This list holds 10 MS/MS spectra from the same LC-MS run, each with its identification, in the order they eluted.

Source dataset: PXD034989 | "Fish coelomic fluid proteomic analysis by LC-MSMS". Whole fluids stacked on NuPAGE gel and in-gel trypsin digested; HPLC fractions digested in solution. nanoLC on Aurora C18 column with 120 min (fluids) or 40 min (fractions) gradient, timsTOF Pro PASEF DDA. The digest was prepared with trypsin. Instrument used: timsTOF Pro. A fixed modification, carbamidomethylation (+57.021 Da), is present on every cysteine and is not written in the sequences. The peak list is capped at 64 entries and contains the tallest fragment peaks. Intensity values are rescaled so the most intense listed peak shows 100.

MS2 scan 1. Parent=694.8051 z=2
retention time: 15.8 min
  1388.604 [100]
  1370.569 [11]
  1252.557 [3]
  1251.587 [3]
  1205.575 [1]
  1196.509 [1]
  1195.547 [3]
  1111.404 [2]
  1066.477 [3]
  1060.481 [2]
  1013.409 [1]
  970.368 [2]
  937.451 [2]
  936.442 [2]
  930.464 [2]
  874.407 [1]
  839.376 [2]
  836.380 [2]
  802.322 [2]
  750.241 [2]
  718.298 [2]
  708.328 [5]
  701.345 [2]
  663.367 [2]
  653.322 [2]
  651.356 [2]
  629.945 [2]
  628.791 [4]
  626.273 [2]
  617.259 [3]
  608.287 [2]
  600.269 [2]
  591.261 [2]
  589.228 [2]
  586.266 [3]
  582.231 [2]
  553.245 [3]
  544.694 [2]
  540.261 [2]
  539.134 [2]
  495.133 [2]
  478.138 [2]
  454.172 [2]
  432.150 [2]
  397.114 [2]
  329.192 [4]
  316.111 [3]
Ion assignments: 1388.60 (precursor), 708.33 (y6), 329.19 (y3), 626.27 (y11^2), 936.44 (y8), 1196.51 (b11-H2O)
Putative peptide: HGEEVETYDGPR
Estimated probability: 90%
Modifications: none | Error: -3.4 ppm | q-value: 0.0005

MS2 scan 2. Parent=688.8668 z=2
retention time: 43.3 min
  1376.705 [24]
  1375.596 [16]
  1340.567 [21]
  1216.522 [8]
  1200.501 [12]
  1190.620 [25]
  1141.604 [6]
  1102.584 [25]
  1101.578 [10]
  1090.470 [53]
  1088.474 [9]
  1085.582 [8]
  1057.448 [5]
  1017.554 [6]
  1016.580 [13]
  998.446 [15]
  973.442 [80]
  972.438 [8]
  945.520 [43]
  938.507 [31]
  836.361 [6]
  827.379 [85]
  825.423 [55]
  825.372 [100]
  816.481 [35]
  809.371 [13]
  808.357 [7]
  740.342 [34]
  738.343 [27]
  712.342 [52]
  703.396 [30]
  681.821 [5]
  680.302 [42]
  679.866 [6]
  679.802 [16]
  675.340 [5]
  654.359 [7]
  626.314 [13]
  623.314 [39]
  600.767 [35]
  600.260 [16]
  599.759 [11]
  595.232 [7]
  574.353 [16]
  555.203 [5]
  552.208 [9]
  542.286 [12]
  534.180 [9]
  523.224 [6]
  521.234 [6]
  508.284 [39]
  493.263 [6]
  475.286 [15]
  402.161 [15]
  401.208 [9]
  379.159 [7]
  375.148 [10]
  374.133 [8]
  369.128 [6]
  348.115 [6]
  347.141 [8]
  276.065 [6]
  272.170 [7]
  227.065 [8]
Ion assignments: 945.52 (y8), 816.48 (y7), 703.40 (y6), 1190.62 (y11), 574.35 (y5), 475.29 (y4), 1085.58 (y10-H2O)
Putative peptide: SVSSAEIEVQSIK
Estimated probability: 90%
Modifications: none | Error: -0.3 ppm | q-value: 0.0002
Looks chimeric with: GTQDFSDDSFVR (2+, m/z 687.30): 402.16 (b4), 508.28 (y4), 623.31 (y5), 738.34 (y6), 825.37 (y7), 972.44 (y8)

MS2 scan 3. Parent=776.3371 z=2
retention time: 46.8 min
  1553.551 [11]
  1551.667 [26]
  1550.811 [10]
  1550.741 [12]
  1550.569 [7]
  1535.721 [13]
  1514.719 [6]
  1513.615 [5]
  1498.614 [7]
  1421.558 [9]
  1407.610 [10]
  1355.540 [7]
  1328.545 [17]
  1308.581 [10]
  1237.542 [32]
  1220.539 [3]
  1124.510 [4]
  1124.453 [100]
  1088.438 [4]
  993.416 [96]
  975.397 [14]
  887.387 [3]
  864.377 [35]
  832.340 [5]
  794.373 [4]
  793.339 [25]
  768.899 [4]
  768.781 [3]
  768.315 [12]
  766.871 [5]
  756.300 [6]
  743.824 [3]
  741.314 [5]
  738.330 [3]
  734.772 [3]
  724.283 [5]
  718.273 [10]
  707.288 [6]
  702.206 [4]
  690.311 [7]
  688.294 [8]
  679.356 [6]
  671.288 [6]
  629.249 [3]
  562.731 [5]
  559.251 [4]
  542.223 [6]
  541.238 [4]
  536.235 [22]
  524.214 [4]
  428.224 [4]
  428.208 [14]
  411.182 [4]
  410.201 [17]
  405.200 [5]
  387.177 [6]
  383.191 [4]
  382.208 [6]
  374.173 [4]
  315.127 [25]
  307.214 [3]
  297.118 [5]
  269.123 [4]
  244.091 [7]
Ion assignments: 1124.45 (y9), 993.42 (y8), 864.38 (y7), 1237.54 (y10), 1551.67 (precursor), 793.34 (y6), 315.13 (b3), 536.24 (y4), 410.20 (b4-H2O), 975.40 (y8-H2O), 428.21 (b4), 1308.58 (y11), 688.29 (b6), 244.09 (b2), 542.22 (b5-NH3), 297.12 (b3-H2O), 741.31 (b7-H2O), 562.73 (y9^2), 405.20 (y3), 374.17 (LME internal), 411.18 (b4-NH3), 559.25 (b5), 541.24 (b5-H2O), 887.39 (b8)
Putative peptide: ENALMEAQEMEEK
Estimated probability: 99%
Modifications: none | Error: +0.2 ppm | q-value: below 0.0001

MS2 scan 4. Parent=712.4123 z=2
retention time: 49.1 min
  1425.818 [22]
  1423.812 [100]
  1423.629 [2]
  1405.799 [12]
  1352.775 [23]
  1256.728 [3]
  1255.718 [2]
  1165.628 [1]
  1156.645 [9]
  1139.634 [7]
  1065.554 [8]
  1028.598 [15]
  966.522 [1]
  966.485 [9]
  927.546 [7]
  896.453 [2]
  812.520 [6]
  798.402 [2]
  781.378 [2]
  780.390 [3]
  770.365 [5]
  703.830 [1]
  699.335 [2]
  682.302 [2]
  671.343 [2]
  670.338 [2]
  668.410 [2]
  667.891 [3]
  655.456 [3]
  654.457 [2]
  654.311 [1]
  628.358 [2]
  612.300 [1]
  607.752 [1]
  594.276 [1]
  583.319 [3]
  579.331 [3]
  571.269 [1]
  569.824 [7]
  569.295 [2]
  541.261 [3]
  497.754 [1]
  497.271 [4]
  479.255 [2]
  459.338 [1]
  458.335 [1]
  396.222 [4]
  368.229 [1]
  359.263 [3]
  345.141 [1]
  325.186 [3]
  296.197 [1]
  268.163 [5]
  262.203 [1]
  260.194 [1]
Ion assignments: 1423.81 (precursor), 1352.78 (y14), 966.49 (b11), 1065.55 (b12), 667.89 (y14-H2O^2), 359.26 (y3), 780.39 (b9-H2O), 798.40 (b9), 699.34 (b8), 458.34 (y4), 260.19 (y2)
Putative peptide: AAAGVVDDVAPVVLK
Estimated probability: 90%
Modifications: none | Error: +1.3 ppm | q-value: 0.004

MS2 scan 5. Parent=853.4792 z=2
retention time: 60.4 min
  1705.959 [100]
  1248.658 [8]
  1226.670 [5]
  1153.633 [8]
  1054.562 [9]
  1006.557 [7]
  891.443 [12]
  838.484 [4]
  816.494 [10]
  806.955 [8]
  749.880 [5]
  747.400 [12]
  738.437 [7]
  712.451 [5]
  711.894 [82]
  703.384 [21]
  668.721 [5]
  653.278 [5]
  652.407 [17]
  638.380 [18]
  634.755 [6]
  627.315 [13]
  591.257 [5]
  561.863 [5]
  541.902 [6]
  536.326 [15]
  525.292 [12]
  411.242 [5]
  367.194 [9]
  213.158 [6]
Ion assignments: 1705.96 (precursor), 711.89 (y13^2), 703.38 (y13-NH3^2), 638.38 (y5), 652.41 (b7), 747.40 (y14^2), 525.29 (y4), 1054.56 (y9), 1153.63 (y10), 213.16 (b2), 411.24 (y3), 838.48 (y7)
Putative peptide: VLAPTAVSETVLNVHR
Estimated probability: 99%
Modifications: none | Error: -4.9 ppm | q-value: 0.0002

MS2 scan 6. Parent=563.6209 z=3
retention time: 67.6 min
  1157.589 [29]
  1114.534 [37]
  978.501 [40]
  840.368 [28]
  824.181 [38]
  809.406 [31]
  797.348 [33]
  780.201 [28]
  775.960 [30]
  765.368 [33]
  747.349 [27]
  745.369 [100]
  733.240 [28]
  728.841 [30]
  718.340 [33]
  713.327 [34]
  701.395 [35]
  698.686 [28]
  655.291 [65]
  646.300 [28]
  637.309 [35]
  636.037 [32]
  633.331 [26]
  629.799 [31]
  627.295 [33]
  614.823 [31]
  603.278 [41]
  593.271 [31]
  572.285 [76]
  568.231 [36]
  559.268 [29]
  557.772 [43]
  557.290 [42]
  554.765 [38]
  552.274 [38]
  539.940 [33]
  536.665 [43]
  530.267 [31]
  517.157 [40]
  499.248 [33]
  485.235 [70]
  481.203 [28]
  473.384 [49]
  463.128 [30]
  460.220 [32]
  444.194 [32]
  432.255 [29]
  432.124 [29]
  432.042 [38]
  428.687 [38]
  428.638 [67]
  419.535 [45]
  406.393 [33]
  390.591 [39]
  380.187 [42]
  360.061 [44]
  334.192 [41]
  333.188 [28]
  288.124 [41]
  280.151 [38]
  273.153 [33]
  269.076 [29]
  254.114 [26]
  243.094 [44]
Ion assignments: 745.37 (y12^2), 572.29 (b10^2), 557.77 (y9^2), 1114.53 (y9), 539.94 (y13^3), 809.41 (y13^2), 432.26 (y3), 333.19 (y2), 747.35 (y6-NH3), 633.33 (y5)
Putative peptide: AKDFIHNVMSNVWK
Estimated probability: 99%
Modifications: none | Error: -5.7 ppm | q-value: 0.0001

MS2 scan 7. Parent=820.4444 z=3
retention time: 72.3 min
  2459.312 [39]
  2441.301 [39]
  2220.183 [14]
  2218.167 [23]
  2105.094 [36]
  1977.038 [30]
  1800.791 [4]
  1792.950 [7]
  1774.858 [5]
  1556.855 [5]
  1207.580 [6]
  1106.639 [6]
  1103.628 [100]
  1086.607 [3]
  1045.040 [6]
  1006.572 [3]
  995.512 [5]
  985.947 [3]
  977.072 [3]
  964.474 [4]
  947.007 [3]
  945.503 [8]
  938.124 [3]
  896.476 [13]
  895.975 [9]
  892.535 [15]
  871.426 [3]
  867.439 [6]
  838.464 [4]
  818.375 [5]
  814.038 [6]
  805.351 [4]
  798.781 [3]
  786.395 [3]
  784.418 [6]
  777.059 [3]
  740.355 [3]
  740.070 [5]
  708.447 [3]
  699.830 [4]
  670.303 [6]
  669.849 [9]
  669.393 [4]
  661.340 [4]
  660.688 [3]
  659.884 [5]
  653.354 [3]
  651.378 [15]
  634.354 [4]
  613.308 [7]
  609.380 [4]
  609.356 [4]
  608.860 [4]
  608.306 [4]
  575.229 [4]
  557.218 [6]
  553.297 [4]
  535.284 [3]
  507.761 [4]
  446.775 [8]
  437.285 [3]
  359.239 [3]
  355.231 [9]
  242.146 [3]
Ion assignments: 1103.63 (y10), 2459.31 (precursor), 2105.09 (y19), 1977.04 (y18), 2218.17 (y20), 651.38 (b6-H2O), 892.54 (y8), 896.48 (y16^2 iso1), 355.23 (b3), 895.98 (y16^2), 945.50 (y17^2), 446.78 (y8^2), 784.42 (b7), 1556.86 (y14-H2O), 995.51 (b9-H2O), 669.39 (b6), 609.36 (y11^2 iso1), 838.46 (y15^2), 608.86 (y11^2), 553.30 (b5-NH3), 609.38 (y5), 708.45 (y6), 242.15 (b2), 359.24 (y3), 1006.57 (y9), 1086.61 (y10-NH3)
Putative peptide: QLLQSVDTQETLPNPSVHIALR
Estimated probability: 99%
Modifications: none | Error: -2.7 ppm | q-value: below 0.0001

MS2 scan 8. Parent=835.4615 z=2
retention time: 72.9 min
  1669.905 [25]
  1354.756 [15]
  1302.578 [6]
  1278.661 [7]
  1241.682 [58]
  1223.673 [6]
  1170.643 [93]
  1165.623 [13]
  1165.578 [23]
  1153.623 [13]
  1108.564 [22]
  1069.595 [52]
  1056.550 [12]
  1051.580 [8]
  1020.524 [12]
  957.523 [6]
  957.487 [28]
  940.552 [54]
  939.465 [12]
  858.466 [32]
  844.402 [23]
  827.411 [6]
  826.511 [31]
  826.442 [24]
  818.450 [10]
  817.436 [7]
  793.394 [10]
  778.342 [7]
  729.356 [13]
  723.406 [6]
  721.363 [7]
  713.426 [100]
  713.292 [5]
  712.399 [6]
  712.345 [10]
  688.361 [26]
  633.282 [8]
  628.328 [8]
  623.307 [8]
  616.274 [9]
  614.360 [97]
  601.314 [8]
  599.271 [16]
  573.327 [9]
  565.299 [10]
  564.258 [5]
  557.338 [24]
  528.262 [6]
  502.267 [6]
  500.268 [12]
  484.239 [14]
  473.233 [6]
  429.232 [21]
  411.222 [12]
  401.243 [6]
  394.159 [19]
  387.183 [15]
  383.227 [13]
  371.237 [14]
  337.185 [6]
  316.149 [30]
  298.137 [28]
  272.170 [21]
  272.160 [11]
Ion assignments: 713.43 (y7), 614.36 (y6), 1170.64 (y11), 1241.68 (y12), 940.55 (y9), 1069.60 (y10), 826.51 (y8), 316.15 (b3), 957.49 (b9), 298.14 (b3-H2O), 1669.91 (precursor), 826.44 (precursor-H2O^2), 557.34 (y5), 844.40 (b8), 429.23 (b4), 272.17 (y2), 1354.76 (y13), 387.18 (DSIA internal), 371.24 (y3), 1153.62 (y11-NH3), 383.23 (SVVP internal), 939.47 (b9-H2O), 500.27 (b5), 1056.55 (b10), 411.22 (b4-H2O), 272.16 (SIA internal), 712.35 (b7-H2O), 1051.58 (y10-H2O), 601.31 (b6), 712.40 (y14-H2O^2), 1223.67 (y12-H2O)
Putative peptide: IDSIATENLVGSVVPR
Estimated probability: 99%
Modifications: none | Error: +2.3 ppm | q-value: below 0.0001

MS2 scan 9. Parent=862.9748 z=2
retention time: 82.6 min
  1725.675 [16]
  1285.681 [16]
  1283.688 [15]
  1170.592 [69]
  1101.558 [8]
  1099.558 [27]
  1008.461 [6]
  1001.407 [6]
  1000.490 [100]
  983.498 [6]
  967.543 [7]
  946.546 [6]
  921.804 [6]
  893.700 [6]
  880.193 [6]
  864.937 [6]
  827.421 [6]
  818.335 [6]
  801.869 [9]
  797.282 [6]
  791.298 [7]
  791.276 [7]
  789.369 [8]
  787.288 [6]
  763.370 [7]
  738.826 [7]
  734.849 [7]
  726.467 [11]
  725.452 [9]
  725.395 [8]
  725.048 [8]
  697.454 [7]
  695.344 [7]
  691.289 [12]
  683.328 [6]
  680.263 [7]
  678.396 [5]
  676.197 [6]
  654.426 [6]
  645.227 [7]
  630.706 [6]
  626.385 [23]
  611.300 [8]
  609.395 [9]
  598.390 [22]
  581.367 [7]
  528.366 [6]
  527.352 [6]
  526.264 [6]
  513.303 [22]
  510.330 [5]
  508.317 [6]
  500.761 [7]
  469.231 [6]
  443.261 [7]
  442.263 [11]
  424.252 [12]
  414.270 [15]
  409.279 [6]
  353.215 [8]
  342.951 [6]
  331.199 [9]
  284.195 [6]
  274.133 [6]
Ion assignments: 1000.49 (y9), 1170.59 (y11), 1099.56 (y10), 626.39 (b7), 598.39 (a7), 1283.69 (y12), 414.27 (a5), 424.25 (b5-H2O), 691.29 (y6), 442.26 (b5), 725.45 (b8), 353.22 (b4-H2O), 697.45 (a8), 409.28 (VPVL internal), 284.20 (b3)
Putative peptide: GIISALAVPVLEEDGNK
Estimated probability: 90%
Modifications: none | Error: -0.3 ppm | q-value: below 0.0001

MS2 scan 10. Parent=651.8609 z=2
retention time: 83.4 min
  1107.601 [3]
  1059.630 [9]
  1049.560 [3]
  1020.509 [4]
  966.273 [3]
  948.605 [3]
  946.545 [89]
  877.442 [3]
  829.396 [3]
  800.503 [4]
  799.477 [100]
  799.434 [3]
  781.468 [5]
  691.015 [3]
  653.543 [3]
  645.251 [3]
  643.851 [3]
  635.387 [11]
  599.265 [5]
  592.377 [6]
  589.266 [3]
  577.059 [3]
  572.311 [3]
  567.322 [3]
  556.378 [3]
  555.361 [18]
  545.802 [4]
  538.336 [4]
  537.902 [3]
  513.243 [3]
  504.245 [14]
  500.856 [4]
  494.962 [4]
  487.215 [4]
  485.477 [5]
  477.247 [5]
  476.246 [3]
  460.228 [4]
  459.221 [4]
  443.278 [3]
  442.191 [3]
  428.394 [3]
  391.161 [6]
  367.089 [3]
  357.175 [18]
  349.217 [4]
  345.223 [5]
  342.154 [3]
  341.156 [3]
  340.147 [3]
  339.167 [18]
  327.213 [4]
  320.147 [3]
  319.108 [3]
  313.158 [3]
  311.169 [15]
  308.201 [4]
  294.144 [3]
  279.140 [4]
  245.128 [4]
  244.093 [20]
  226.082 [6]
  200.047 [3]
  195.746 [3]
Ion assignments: 799.48 (y7), 946.55 (y8), 244.09 (b2), 339.17 (b3-H2O), 357.18 (b3), 555.36 (y5), 504.25 (b4), 635.39 (y6-NH3), 1059.63 (y9), 226.08 (b2-H2O), 345.22 (y3), 538.34 (y5-NH3), 327.21 (y3-H2O), 487.22 (b4-NH3), 245.13 (FP internal), 476.25 (a4), 340.15 (b3-NH3)
Putative peptide: ENIFFPPLIGR
Estimated probability: 99%
Modifications: none | Error: -4.6 ppm | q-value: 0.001